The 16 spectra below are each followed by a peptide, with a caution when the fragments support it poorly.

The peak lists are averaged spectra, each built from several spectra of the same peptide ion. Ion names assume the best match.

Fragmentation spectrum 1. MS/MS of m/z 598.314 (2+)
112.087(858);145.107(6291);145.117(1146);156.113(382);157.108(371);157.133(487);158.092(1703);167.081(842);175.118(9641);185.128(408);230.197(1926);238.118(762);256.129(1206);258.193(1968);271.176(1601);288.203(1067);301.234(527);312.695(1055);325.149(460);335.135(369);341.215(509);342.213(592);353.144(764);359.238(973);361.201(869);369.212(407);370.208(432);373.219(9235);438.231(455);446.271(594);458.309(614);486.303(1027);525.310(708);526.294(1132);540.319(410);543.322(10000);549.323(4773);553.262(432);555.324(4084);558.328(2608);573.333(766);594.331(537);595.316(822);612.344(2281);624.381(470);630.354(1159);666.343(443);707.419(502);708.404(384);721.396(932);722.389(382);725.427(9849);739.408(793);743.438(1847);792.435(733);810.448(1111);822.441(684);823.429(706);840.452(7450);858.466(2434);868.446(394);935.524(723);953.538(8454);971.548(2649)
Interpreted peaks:
  543.322 y5
  725.427 y7-98
  175.118 y1
  373.219 b2
  840.452 y8-98
  145.107 whole tag
  549.323 prec-98^2
  555.324 b4-98
  612.344 y6-98
  258.193 b1
  230.197 a1
  158.092 y1-17
  271.176 y2-17
  256.129 internal-PSA
  526.294 y5-17
  810.448 b7-98
  288.203 y2
  486.303 b3
  359.238 y3
  112.087 imm(R-17)
  739.408 b6-98
  238.118 internal-PSA-18
  525.310 y5-18
  458.309 a3
  446.271 y4
  342.213 y3-17
  157.133 internal-AL-28
  185.128 internal-AL
  369.212 internal-PSAL
  157.108 y1-18
First choice: [+144.1021]-IDIS[+79.9663]PSALR, secure
Intensity explained: 70%
Bonds covered: 8 of 8
From protein: Bcl-2-associated transcription factor 1 (Bclaf1, Q8K019)
Protein's organism: Mus musculus
Order taken from the database: none

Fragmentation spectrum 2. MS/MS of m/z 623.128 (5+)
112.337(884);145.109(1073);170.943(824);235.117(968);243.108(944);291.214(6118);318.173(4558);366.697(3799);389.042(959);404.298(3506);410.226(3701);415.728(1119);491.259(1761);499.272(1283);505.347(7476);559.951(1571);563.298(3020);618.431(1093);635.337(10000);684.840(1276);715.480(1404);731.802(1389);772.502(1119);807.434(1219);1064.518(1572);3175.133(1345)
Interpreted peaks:
  635.337 b4
  505.347 y3
  291.214 y1
  318.173 b4^2
  366.697 b5^2
  410.226 b2
  404.298 y2
  563.298 b9^2
  491.259 internal-PPPAQ
  715.480 y5
  499.272 b8^2
  807.434 y14-17^2
  772.502 y6
  618.431 y4
  145.109 whole tag
  235.117 internal-HP
  243.108 internal-QN
First choice: [+144.1021]-QHPQPPPAQNQNQVRS[+79.9663]PGGPGPLTLK[+144.1021], probable
Intensity explained: 83%
Bonds covered: 11 of 25
From protein: Zyxin (Zyx, Q62523)
Protein's organism: Mus musculus
Order taken from the database: Q1-H2, P3-Q4, P6-A8, N10-P20

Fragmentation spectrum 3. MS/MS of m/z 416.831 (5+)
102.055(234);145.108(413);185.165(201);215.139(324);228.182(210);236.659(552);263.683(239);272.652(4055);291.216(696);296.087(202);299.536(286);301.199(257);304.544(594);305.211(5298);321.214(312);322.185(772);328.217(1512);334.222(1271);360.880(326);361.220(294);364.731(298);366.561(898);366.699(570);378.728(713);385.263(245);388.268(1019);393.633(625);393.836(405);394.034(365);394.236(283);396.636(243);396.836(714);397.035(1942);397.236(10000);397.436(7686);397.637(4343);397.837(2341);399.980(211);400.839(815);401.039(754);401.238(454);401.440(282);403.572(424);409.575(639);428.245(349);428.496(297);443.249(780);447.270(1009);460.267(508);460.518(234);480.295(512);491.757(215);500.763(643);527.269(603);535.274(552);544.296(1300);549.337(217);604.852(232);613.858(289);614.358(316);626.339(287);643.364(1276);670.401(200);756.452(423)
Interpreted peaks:
  397.236 prec-98^5
  397.436 prec-98^5 isotope
  305.211 y5^3
  397.637 prec-98^5 2nd isotope
  272.652 b4^2
  397.837 prec-98^5 3rd isotope
  544.296 b4
  643.364 b5
  388.268 y2
  443.249 b7^2
  322.185 b5^2
  378.728 b6^2
  291.216 y1
  500.763 b8^2
  527.269 b4-17
  535.274 b9-98^2
  756.452 b6
  145.108 whole tag
  360.880 y6^3
  215.139 b3^2
  614.358 y8-98^2 isotope
  361.220 y6^3 isotope
  613.858 y8-98^2
  626.339 b5-17
  102.055 imm(E)
  549.337 y7-98^2
  491.757 b8-18^2
  670.401 y9-98^2
First choice: [+144.1021]-RAGDVLEDS[+79.9663]PK[+144.1021]RPK[+144.1021], secure
Intensity explained: 71%
Bonds covered: 9 of 13
From protein: Hepatoma-derived growth factor (Hdgf, P51859)
Protein's organism: Mus musculus
Order taken from the database: R1-G3, P10-R12

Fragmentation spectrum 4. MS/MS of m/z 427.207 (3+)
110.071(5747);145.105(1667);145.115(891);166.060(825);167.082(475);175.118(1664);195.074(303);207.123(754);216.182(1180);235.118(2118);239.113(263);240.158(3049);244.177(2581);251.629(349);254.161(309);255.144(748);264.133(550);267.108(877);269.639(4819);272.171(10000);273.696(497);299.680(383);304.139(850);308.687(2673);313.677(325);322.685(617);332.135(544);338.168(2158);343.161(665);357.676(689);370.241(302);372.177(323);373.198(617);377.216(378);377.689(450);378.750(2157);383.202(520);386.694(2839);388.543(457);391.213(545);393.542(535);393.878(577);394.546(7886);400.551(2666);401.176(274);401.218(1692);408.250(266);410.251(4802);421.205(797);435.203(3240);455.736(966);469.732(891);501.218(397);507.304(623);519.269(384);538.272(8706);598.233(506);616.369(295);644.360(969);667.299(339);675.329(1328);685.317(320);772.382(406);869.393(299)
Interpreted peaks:
  272.171 y2
  538.272 y4
  394.546 prec-98^3
  110.071 imm(H)
  269.639 y4^2
  410.251 b3-98
  386.694 y6^2
  244.177 b1
  338.168 y5^2
  235.118 internal-PH
  145.105 whole tag
  175.118 y1
  675.329 y5
  216.182 a1
  644.360 b5-98
  455.736 b7-98^2
  469.732 y8-98^2
  267.108 internal-HE
  421.205 prec-18^3
  207.123 internal-PH-28
  255.144 y2-17
  507.304 b4-98
  322.685 b5-98^2
  391.213 b6-98^2
  383.202 y3-18
  377.689 y6-18^2
  772.382 y6
  501.218 internal-PHHE
  372.177 internal-PHH
  254.161 y2-18
  239.113 internal-HE-28
First choice: [+144.1021]-VPS[+79.9663]PHHEPR, secure
Intensity explained: 71%
Bonds covered: 6 of 8
From protein: Inactive rhomboid protein 1 (Rhbdf1, Q6PIX5)
Protein's organism: Mus musculus
Order taken from the database: P2-S3, H6-E7

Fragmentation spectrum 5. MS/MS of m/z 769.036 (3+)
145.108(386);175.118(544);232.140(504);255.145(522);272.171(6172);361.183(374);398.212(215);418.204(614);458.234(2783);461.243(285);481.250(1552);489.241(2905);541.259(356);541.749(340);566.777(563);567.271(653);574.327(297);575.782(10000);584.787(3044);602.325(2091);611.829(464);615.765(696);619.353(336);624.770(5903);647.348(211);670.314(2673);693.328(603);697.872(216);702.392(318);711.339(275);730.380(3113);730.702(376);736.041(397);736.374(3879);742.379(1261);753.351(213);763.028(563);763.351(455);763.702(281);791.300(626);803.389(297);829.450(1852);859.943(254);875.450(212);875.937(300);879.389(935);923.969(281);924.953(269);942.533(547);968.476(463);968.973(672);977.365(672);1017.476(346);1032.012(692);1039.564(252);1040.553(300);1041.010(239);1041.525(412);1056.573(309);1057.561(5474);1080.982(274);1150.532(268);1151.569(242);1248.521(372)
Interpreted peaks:
  575.782 y11-98^2
  272.171 y2
  624.770 y11^2
  1057.561 b9
  736.374 prec-98^3
  730.380 b6
  489.241 b4
  458.234 y4
  670.314 y6
  602.325 b5
  829.450 b7
  615.765 y11-18^2
  968.973 b18-98^2 isotope
  418.204 b3
  763.028 prec-18^3
  942.533 b8
  175.118 y1
  255.145 y2-17
  232.140 b1
  968.476 b18-98^2
  763.351 prec-17^3
  145.108 whole tag
  361.183 b2
  1248.521 y11
  702.392 a6
  875.937 b16-98^2 isotope
  574.327 a5
  461.243 a4
  923.969 y18-98^2
  859.943 y16-98^2
  398.212 internal-PGSR
  753.351 y7-98
  875.450 b16-98^2
First choice: [+144.1021]-SEGALQVLDPGSRT[+79.9663]PDGEPR, favoured / [+144.1021]-SEGALQVLDPGS[+79.9663]RTPDGEPR, outside chance
These differ only in where the modification sits.
From protein: KN motif and ankyrin repeat domain-containing protein 3 (Kank3, Q9Z1P7)
Protein's organism: Mus musculus

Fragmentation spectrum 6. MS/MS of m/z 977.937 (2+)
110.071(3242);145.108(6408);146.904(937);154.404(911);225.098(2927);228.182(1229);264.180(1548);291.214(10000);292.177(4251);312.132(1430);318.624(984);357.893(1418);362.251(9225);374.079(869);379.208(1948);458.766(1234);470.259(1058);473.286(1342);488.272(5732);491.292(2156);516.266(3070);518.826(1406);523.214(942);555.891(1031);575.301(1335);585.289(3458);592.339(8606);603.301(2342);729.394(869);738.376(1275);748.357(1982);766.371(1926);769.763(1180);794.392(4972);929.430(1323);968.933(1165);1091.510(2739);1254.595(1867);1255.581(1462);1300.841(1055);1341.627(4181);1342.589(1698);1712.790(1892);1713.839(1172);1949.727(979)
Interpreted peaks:
  291.214 y1
  362.251 y2
  592.339 y4
  145.108 whole tag
  488.272 a3
  794.392 y6
  292.177 b1
  1341.627 y11-98
  585.289 b4-18
  110.071 imm(H)
  516.266 b3
  225.098 internal-SH
  603.301 b4
  491.292 y3
  748.357 b5-18
  379.208 b2
  1254.595 y10-98
  264.180 a1
  1255.581 y10-98 isotope
  312.132 internal-SHS
  473.286 y3-18
  575.301 a4
  968.933 prec-18^2
First choice: [+144.1021]-FSHSYLS[+79.9663]DSDTEAK[+144.1021], secure
Intensity explained: 75%
Bonds covered: 9 of 13
From protein: Unconventional myosin-XVIIIa (Myo18a, Q9JMH9)
Protein's organism: Mus musculus
Order taken from the database: Y5-D8, S9-D10

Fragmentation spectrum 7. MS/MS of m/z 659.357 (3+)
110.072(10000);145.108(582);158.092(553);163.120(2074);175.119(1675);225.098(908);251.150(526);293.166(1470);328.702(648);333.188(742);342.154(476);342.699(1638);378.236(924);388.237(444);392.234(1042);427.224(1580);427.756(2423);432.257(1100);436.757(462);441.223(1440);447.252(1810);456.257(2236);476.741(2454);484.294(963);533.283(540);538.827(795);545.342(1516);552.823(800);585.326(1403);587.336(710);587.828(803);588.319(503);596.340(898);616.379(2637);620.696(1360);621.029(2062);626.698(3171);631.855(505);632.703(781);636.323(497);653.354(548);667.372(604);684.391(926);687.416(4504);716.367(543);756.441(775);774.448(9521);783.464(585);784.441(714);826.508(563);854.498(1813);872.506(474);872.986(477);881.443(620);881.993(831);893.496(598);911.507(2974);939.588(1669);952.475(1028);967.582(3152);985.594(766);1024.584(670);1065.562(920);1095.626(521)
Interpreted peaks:
  110.072 imm(H)
  774.448 y8
  687.416 y7
  626.698 prec-98^3
  967.582 b8-98
  911.507 y9
  616.379 y6
  476.741 b7^2
  427.756 b7-98^2
  456.257 y9^2
  854.498 b7-98
  447.252 y9-18^2
  175.119 y1
  342.699 b5-98^2
  545.342 y5
  293.166 b4-98^2
  441.223 b6^2
  585.326 b4-98
  432.257 y4
  392.234 b6-98^2
  952.475 b7
  484.294 b8-98^2
  684.391 b5-98
  1065.562 b8
  225.098 internal-HS
  596.340 b10-98^2
  552.823 b9-98^2
  756.441 y8-18
  333.188 y3
  1024.584 y10
  881.443 b6
  667.372 b12-98^2
  893.496 y9-18
  783.464 b6-98
  145.108 whole tag
  158.092 y1-17
  653.354 prec-18^3
  716.367 b12^2
  533.283 b8^2
  251.150 internal-LH
  1095.626 y11
  631.855 b11-98^2
  636.323 b10-18^2
  342.154 b4^2
First choice: [+144.1021]-SRQS[+79.9663]VVALHSAALVASR, probable / [+144.1021]-S[+79.9663]RQSVVALHSAALVASR, outside chance
These differ only in where the modification sits.
Intensity explained: 80%
Bonds covered: 11 of 16
From protein: Protein phosphatase Slingshot homolog 3 (Ssh3, Q8K330)
Protein's organism: Mus musculus
Order taken from the database: S1-S4, A15-S16

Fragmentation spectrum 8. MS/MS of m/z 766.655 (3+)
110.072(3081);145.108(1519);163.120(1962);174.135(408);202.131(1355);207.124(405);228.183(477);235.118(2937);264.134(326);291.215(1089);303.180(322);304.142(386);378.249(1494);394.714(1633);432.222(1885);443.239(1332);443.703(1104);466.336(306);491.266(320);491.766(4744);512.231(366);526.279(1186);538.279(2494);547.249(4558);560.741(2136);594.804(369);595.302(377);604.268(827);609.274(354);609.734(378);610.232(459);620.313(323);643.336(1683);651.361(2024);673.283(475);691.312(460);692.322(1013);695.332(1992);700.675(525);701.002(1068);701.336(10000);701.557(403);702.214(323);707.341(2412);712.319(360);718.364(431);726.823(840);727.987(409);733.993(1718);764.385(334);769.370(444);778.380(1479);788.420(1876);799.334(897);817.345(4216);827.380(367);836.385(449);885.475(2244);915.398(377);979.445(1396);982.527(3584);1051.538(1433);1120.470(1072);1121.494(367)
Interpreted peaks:
  491.766 y7^2
  547.249 b4
  817.345 b8-98
  982.527 y7
  110.072 imm(H)
  235.118 internal-PH
  538.279 y3
  885.475 y6
  651.361 y4
  432.222 b3
  788.420 y5
  733.993 prec-98^3
  643.336 y10-98^2
  394.714 y5^2
  145.108 whole tag
  378.249 y2
  1051.538 y8-98
  202.131 b1
  443.239 y6^2
  526.279 y8-98^2
  291.215 y1
  692.322 y10^2
  604.268 b5
  610.232 b11-98^2 isotope
  174.135 a1
  207.124 internal-PH-28
  609.734 b11-98^2
  595.302 y9-98^2 isotope
  594.804 y9-98^2
  303.180 b2
First choice: [+144.1021]-GTEDGSGS[+79.9663]PHS[+79.9663]PPHLC[+57.0215]SK[+144.1021], probable
Intensity explained: 60%
Bonds covered: 13 of 17
From protein: Serine/threonine-protein kinase WNK1 (Wnk1, P83741)
Protein's organism: Mus musculus
Order taken from the database: S6-S8, P9-S11

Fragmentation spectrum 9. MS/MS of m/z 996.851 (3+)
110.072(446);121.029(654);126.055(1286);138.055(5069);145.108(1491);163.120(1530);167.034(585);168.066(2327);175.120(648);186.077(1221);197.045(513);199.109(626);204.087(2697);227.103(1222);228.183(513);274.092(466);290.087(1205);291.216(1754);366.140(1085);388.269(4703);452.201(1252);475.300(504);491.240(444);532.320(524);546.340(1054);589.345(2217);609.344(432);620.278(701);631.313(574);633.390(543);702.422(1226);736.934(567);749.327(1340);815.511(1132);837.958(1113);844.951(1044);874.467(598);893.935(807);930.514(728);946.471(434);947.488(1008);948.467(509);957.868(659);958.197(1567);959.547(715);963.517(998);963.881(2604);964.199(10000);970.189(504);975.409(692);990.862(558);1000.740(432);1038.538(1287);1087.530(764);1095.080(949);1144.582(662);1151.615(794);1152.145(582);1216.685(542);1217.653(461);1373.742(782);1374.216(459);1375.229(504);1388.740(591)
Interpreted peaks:
  964.199 prec-98^3
  388.269 y2
  589.345 y5
  291.216 y1
  145.108 whole tag
  1038.538 y18^2
  702.422 y6
  815.511 y7
  837.958 b12-98^2
  1095.080 y19^2
  1151.615 b18-98^2
  1087.530 b16^2
  930.514 y8
  874.467 y15^2
  736.934 b10-98^2
  990.862 prec-18^3
  633.390 b3
  1216.685 y11
  532.320 y4
  475.300 y3
First choice: [+144.1021]-SK[+144.1021]ES[+79.9663]LQEAGK[+144.1021]SDANTDLIGGSPK[+144.1021], favoured / [+144.1021]-SK[+144.1021]ESLQEAGK[+144.1021]S[+79.9663]DANTDLIGGSPK[+144.1021], outside chance / [+144.1021]-S[+79.9663]K[+144.1021]ESLQEAGK[+144.1021]SDANTDLIGGSPK[+144.1021], outside chance
These differ only in where the modification sits.
From protein: Monocarboxylate transporter 1 (Slc16a1, P53986)
Protein's organism: Mus musculus

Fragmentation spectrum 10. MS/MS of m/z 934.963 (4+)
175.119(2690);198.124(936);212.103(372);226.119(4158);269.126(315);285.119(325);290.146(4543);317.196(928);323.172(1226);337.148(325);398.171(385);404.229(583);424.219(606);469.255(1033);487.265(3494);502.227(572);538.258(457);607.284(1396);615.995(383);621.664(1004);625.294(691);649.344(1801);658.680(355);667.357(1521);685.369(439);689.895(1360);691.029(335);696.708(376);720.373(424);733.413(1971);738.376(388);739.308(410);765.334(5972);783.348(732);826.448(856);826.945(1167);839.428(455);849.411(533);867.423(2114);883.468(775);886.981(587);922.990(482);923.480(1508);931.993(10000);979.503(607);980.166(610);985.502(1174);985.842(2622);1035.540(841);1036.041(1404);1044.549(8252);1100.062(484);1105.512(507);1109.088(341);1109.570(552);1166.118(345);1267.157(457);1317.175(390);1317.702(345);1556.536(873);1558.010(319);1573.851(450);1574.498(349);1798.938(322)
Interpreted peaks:
  931.993 y17^2
  1044.549 y19^2
  765.334 b6-18
  290.146 y2
  226.119 internal-PQ
  487.265 b4-98
  175.119 y1
  985.842 y28^3 isotope
  733.413 y13^2
  923.480 y17-17^2
  1036.041 y19-17^2
  689.895 y12^2
  323.172 internal-PPQ
  985.502 y28^3
  826.945 y15^2 isotope
  621.664 y17^3
  198.124 internal-PQ-28
  317.196 b2
  826.448 y15^2
  1035.540 y19-18^2
  883.468 y16^2
  783.348 b6
  424.219 internal-TPPQ
  404.229 b3
  502.227 y4
  1105.512 b9
  1100.062 y20-18^2
  922.990 y17-18^2
  538.258 internal-PPQTGG
  685.369 b6-98
  398.171 internal-PNGE
  696.708 y19^3
  212.103 internal-PN
  1109.088 y20^2
  269.126 internal-PNG
First choice: [+144.1021]-TAST[+79.9663]PTPPQTGGSLEPQPNGESPQVAVIIRPDDR, probable
Intensity explained: 77%
Bonds covered: 14 of 33
From protein: Eukaryotic translation initiation factor 4 gamma 1 (Eif4g1, Q6NZJ6)
Protein's organism: Mus musculus
Order taken from the database: T1-A2, T4-T6, P7-Q9, T10-L14, P16-Q17, G20-E21, P23-R30, P31-D32

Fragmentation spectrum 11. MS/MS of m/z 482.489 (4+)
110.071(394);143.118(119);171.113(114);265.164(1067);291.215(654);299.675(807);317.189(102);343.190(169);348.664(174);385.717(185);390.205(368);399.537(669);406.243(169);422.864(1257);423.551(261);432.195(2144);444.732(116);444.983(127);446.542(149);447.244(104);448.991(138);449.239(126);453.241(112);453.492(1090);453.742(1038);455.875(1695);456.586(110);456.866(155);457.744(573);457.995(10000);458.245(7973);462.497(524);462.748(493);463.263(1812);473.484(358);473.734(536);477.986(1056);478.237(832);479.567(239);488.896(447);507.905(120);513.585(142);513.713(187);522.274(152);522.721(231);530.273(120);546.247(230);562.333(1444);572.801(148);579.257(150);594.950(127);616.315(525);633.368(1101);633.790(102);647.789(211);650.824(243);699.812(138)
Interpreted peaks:
  457.995 prec-98^4
  458.245 prec-98^4 isotope
  432.195 b9^3
  463.263 y3
  455.875 b10^3
  562.333 y4
  633.368 y5
  265.164 b3^2
  477.986 prec-18^4
  478.237 prec-17^4
  299.675 b4-98^2
  291.215 y1
  473.734 b7-98^2
  616.315 y10^2
  488.896 b11^3
  110.071 imm(H)
  650.824 y11-98^2
  522.721 b7^2
  546.247 b13^3
  647.789 b9^2
  513.713 b7-18^2
  385.717 y6^2
  348.664 b4^2
  343.190 b5-98^2
  406.243 y2
  522.274 y8^2
  579.257 b8^2
  572.801 y9^2
  699.812 y11^2
  507.905 b12^3
  530.273 b8-98^2
  143.118 internal-AV-28
  171.113 internal-AV
  317.189 y5^2
First choice: [+144.1021]-RLDS[+79.9663]STC[+57.0215]LHAVGDK[+144.1021], probable
Intensity explained: 81%
Bonds covered: 11 of 13
From protein: Glutamine--fructose-6-phosphate aminotransferase [isomerizing] 2 (Gfpt2, Q9Z2Z9)
Protein's organism: Mus musculus
Order taken from the database: R1-D3

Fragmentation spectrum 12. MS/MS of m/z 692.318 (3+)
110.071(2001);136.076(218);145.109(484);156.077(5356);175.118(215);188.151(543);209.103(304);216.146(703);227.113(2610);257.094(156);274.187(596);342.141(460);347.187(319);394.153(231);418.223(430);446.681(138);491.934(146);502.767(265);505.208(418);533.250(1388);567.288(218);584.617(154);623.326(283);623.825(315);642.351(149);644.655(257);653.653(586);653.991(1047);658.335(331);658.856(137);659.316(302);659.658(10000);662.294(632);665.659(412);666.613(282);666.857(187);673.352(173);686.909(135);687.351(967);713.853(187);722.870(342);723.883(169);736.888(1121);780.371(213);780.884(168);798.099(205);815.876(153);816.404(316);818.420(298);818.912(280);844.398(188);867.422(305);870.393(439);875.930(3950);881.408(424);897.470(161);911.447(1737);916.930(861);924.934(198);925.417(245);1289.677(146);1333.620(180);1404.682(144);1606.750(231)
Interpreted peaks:
  659.658 prec-98^3
  156.077 y1
  875.930 b13-98^2
  227.113 y2
  110.071 imm(H)
  911.447 b14-98^2
  533.250 b4
  736.888 b11-98^2
  687.351 b10-98^2
  216.146 b1
  662.294 b5
  188.151 a1
  145.109 whole tag
  342.141 y3
  418.223 b3
  881.408 y14-98^2
  505.208 y4
  722.870 y11-98^2
  658.335 y10-98^2
  347.187 b2
  623.825 b9-98^2 isotope
  209.103 y2-18
  818.420 b12-98^2
  623.326 b9-98^2
  818.912 b12-98^2 isotope
  502.767 y7^2
  136.076 imm(Y)
  567.288 y8^2
  780.371 y12-98^2
  844.398 b7-98
  780.884 y12-98^2 isotope
First choice: [+144.1021]-AMADEVT[+79.9663]EK[+144.1021]QVYDAH, secure
Intensity explained: 80%
Bonds covered: 11 of 14
From protein: Caveolin-1 (Cav1, P49817)
Protein's organism: Mus musculus
Order taken from the database: V6-T7, K9-V11

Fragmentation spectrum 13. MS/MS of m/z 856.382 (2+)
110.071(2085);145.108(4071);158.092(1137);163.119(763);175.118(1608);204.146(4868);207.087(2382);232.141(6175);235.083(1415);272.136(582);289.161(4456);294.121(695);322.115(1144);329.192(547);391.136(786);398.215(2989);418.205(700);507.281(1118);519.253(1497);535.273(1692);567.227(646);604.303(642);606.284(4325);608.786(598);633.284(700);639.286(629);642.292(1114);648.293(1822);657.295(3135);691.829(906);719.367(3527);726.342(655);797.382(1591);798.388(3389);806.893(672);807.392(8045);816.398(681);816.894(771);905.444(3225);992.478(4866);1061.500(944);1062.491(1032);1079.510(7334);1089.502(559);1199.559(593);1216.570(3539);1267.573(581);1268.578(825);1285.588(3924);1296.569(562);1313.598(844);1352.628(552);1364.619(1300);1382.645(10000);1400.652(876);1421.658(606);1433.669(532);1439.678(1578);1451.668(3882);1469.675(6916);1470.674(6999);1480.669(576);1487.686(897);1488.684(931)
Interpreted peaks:
  1382.645 b12-98
  807.392 prec-98^2
  1079.510 y10
  232.141 b1
  204.146 a1
  992.478 y9
  289.161 y3
  606.284 y6
  145.108 whole tag
  1285.588 y12-98
  1216.570 y11
  719.367 y7
  905.444 y8
  398.215 b3-98
  110.071 imm(H)
  535.273 b4-98
  175.118 y1
  1439.678 b13-98
  519.253 y5
  158.092 y1-17
  1062.491 y10-17
  1061.500 y10-18
  691.829 b12-98^2
  418.205 y4
  608.786 y11^2
  272.136 y3-17
  329.192 b2
First choice: [+144.1021]-SPS[+79.9663]HSSWLSTEGGR, probable / [+144.1021]-S[+79.9663]PSHSSWLSTEGGR, outside chance
These differ only in where the modification sits.
Intensity explained: 62%
Bonds covered: 12 of 13
From protein: Rab11 family-interacting protein 5 (Rab11fip5, Q8R361)
Protein's organism: Mus musculus
Order taken from the database: none

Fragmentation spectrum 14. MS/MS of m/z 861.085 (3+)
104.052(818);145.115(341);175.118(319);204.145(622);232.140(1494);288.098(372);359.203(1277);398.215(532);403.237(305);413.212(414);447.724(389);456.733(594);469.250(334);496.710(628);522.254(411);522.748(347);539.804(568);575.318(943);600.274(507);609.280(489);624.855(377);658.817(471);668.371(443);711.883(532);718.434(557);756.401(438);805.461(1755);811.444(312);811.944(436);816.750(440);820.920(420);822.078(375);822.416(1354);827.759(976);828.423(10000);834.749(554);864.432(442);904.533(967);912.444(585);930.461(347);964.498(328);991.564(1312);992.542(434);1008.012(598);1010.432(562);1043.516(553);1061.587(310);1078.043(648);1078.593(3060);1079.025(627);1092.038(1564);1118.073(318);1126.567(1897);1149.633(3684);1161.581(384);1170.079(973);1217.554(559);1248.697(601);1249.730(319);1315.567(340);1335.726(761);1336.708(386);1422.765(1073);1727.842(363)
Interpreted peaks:
  828.423 prec-98^3
  1149.633 y10
  1078.593 y9
  1126.567 y22-98^2
  805.461 y6
  232.140 b1
  991.564 y8
  359.203 y3
  1422.765 y13
  904.533 y7
  575.318 y10^2
  104.052 imm(M)
  1335.726 y12
  1078.043 y21-98^2
  204.145 a1
  1248.697 y11
  1008.012 y19^2
  539.804 y9^2
  1010.432 b9-18
  718.434 y5
  1043.516 y20^2
  398.215 b3-98
  711.883 y13^2
  668.371 y12^2
  864.432 y16^2
  756.401 b7-98
  820.920 y15^2
  1336.708 y12 isotope
  624.855 y11^2
  1727.842 y16
  930.461 b9-98
  469.250 b4-98
  964.498 y18^2
  175.118 y1
  403.237 y6^2
First choice: [+144.1021]-SPS[+79.9663]ASSLSSMSSVASSVSSK[+144.1021]PSR, probable / [+144.1021]-SPSAS[+79.9663]SLSSMSSVASSVSSK[+144.1021]PSR, outside chance
These differ only in where the modification sits.
Intensity explained: 71%
Bonds covered: 17 of 22
From protein: CAP-Gly domain-containing linker protein 1 (Clip1, Q922J3)
Protein's organism: Mus musculus
Order taken from the database: P2-S3, S6-L7, S9-M10, S19-K20, P21-S22

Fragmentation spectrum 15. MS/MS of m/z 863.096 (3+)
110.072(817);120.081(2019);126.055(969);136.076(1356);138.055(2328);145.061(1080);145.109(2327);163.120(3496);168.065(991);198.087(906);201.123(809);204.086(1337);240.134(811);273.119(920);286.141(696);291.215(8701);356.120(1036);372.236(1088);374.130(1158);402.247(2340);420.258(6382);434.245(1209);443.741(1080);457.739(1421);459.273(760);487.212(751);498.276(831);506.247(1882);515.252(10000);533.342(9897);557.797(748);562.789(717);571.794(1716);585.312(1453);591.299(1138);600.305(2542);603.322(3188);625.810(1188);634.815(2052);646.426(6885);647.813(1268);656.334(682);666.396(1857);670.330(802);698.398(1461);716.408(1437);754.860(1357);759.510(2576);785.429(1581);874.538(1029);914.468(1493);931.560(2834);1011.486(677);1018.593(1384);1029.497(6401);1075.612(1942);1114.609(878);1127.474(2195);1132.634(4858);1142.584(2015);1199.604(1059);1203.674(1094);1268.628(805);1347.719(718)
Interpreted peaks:
  533.342 y3
  291.215 y1
  646.426 y4
  1029.497 b9-98
  420.258 y2
  1132.634 y10
  603.322 b5
  931.560 y7
  759.510 y5
  402.247 y2-18
  145.109 whole tag
  1127.474 b9
  1142.584 b10-98
  1075.612 y9
  785.429 b7-98
  914.468 b8-98
  698.398 b6-18
  585.312 b5-18
  716.408 b6
  1018.593 y8
  1203.674 y11
  372.236 b2
  145.061 internal-SG
  1199.604 b11-98
  874.538 y6
  273.119 internal-GSAG
  498.276 b4-18
  201.123 internal-SL
  459.273 b3
  1347.719 y13
  286.141 internal-DLG
First choice: [+144.1021]-LNSGSLS[+79.9663]EDLGSAGGSGDIILEK[+144.1021], secure
Intensity explained: 61%
Bonds covered: 17 of 22
From protein: Histone-lysine N-methyltransferase EHMT2 (Ehmt2, Q9Z148)
Protein's organism: Mus musculus
Order taken from the database: L1-N2, G4-S5, S7-D9, G11-S12

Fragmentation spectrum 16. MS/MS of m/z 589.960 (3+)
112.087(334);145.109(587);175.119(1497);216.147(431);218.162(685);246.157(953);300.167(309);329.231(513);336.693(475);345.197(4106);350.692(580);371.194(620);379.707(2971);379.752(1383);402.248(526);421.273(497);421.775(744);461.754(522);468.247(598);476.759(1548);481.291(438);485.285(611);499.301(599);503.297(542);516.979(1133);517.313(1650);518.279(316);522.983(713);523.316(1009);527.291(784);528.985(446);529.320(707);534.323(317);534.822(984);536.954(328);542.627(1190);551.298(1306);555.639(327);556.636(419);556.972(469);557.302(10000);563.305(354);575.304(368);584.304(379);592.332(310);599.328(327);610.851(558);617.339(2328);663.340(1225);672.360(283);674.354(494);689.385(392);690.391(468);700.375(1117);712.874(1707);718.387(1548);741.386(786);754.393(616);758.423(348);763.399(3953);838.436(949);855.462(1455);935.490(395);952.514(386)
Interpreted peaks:
  557.302 prec-98^3
  345.197 y6^2
  379.707 y7-98^2
  617.339 b5
  712.874 y14-98^2
  476.759 y9-98^2
  718.387 b6
  175.119 y1
  855.462 y8-98
  663.340 y13-98^2
  700.375 b6-18
  246.157 b1
  218.162 a1
  485.285 b4-18
  145.109 whole tag
  503.297 b4
  402.248 b3
  690.391 a6
  689.385 y6
  952.514 y9-98
  575.304 y5-17
  112.087 imm(R-17)
  599.328 b5-18
  592.332 y5
  672.360 y6-17
First choice: [+144.1021]-TVGTNTPPS[+79.9663]PGFGRR, secure
Intensity explained: 56%
Bonds covered: 8 of 14
From protein: Tensin-1 (Tns1, E9Q0S6)
Protein's organism: Mus musculus
Order taken from the database: V2-G3, P7-S9, G11-R14

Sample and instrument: The sample analysed here came from Mus musculus. Fragmentation type: HCD.